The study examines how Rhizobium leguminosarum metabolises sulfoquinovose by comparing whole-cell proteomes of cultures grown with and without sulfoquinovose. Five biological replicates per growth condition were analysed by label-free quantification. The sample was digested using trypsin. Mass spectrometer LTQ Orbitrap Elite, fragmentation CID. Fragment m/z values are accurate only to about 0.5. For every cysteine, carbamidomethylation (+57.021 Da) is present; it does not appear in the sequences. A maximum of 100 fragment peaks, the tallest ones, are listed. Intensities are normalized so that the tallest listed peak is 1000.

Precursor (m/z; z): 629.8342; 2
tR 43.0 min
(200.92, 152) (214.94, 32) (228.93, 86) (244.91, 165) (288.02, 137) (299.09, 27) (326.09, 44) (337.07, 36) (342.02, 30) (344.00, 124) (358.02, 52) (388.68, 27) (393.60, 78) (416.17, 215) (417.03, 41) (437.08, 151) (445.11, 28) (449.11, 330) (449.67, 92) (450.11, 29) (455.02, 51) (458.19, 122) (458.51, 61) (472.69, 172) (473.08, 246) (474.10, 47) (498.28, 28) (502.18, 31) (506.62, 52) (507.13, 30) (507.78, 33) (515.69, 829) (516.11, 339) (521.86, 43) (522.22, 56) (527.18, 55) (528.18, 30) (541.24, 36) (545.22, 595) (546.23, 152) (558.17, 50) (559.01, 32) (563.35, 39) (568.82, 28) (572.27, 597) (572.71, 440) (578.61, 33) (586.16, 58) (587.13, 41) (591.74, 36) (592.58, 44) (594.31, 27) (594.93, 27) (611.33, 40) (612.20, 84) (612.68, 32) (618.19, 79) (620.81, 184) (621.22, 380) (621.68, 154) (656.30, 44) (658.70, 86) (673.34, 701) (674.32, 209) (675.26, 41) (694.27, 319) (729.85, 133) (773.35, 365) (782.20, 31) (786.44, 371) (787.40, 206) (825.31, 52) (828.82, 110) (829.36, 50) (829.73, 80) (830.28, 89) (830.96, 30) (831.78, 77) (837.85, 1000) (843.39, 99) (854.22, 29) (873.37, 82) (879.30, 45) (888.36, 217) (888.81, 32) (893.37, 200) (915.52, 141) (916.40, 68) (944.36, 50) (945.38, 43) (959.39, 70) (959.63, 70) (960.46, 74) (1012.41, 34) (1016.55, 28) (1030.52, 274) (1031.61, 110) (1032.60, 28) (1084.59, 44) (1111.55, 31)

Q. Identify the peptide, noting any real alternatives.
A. DIDELKEQLR, 99%

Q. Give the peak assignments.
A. 200.92 [a2] | 228.93 [b2] | 288.02 [y2] | 326.09 [b3-H2O] | 344.00 [b3] | 416.17 [y3] | 417.03 [y3 13C] | 445.11 [a4] | 455.02 [b4-H2O] | 458.19 [y7++] | 473.08 [b4] | 474.10 [b4 13C] | 515.69 [y8++] | 527.18 [y4-H2O] | 545.22 [y4] | 546.23 [y4 13C] | 558.17 [a5] | 572.27 [y9++] | 586.16 [b5] | 621.22 [parent-H2O++] | 656.30 [y5-NH3] | 673.34 [y5] | 674.32 [y5 13C] | 786.44 [y6] | 787.40 [y6 13C] | 825.31 [b7-H2O] | 843.39 [b7] | 915.52 [y7] | 916.40 [y7 13C] | 1012.41 [y8-H2O] | 1030.52 [y8] | 1031.61 [y8 13C] | 1084.59 [b9]